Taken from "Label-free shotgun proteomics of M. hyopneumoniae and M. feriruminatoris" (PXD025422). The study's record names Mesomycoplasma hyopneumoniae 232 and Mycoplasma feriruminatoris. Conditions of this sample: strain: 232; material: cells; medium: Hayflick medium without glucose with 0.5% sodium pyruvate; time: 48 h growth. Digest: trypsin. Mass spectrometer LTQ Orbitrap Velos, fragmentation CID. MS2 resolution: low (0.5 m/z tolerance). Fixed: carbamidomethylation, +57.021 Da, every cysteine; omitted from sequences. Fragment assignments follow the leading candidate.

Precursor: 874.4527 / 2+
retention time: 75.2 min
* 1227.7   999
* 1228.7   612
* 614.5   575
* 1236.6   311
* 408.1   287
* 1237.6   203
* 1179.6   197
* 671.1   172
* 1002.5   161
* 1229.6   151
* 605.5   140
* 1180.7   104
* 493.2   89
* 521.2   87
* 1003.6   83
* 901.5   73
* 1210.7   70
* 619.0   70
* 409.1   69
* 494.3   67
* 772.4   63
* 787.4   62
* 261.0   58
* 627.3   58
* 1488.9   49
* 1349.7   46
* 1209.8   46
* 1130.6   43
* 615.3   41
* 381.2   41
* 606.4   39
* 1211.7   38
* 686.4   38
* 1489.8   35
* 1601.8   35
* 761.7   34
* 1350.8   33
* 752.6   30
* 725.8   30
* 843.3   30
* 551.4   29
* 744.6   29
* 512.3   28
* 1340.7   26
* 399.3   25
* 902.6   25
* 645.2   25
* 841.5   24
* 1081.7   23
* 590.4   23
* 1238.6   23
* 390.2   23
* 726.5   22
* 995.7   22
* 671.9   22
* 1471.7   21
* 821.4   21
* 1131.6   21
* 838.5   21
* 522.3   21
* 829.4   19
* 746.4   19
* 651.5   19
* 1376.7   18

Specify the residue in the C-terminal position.
Lysine (K)

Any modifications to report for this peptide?
No, nothing to report.

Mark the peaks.
686.4 y6, 787.4 y7, 901.5 y8, 1002.5 y9, 1130.6 y10, 1227.7 y11, 614.5 y11^2, 1340.7 y12, 671.1 y12^2, 744.6 y13^2, 261.0 b2, 408.1 b3, 521.2 b4, 746.4 b6, 1601.8 b14, 1209.8 y11-18, 1210.7 y11-17, 605.5 y11-18^2, 390.2 b3-18, 829.4 b7-18, 1471.7 b13-17, 493.2 a4, 590.4 a5, 409.1 b3 13C, 522.3 b4 13C, 902.6 y8 13C, 1003.6 y9 13C, 1131.6 y10 13C, 1211.7 y11-17 13C, 1228.7 y11 13C

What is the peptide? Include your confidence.
MEFLPQTNTNQAIIK
Reliability: near certain

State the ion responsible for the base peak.
You are looking at y11 at m/z 1227.7, which corresponds to the last 11 residues (PQTNTNQAIIK), charge 1+.

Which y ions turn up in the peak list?
y6, y7, y8, y9, y10, y11, y12 and y13.